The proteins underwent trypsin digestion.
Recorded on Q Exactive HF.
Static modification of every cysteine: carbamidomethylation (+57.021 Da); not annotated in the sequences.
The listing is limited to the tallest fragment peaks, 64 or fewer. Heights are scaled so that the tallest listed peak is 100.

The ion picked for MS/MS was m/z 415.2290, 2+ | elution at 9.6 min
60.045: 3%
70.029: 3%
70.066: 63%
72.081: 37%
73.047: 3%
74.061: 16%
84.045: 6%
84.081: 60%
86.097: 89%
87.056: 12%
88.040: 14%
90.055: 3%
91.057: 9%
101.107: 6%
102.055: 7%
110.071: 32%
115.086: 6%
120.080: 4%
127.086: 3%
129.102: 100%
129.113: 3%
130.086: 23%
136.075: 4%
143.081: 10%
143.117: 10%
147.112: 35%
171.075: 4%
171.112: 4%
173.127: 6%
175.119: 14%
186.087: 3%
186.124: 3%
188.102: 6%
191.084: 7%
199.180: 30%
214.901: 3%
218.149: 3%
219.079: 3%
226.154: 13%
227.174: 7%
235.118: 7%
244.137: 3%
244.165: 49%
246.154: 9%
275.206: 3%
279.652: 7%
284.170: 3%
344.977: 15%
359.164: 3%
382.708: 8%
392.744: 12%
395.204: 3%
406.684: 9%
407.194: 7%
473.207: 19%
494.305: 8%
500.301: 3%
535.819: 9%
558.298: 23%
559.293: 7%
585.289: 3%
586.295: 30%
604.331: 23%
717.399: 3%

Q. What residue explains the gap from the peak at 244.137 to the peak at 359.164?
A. The observed gap, 115.027, agrees with the residue mass of aspartate (D), 115.027.

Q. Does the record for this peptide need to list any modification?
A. No, there is none to report.

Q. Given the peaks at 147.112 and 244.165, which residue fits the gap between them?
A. The gap is 97.053, which matches proline (P), residue mass 97.053.

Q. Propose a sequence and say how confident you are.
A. SRDNLPK
Estimated confidence: 99%

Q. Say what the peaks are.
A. 129.102 y1-H2O, 86.097 immonium L/I, 70.066 immonium P, 84.081 immonium K-NH3, 244.165 y2, 147.112 y1, 586.295 b5, 558.298 a5, 130.086 y1-NH3, 473.207 b4, 88.040 immonium D, 226.154 y2-H2O, 87.056 immonium N, 101.107 immonium K, 129.113 immonium R, 359.164 b3, 60.045 a1, 244.137 b2

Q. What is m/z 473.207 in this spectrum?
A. m/z 473.207 corresponds to b4, i.e. the first 4 residues (SRDN), charge 1+.

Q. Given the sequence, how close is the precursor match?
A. With a calculated m/z of 415.2300, the error comes to -2.3 ppm.

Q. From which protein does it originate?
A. guanylate cyclase (A0A7M7G4L7), residues 672 to 678.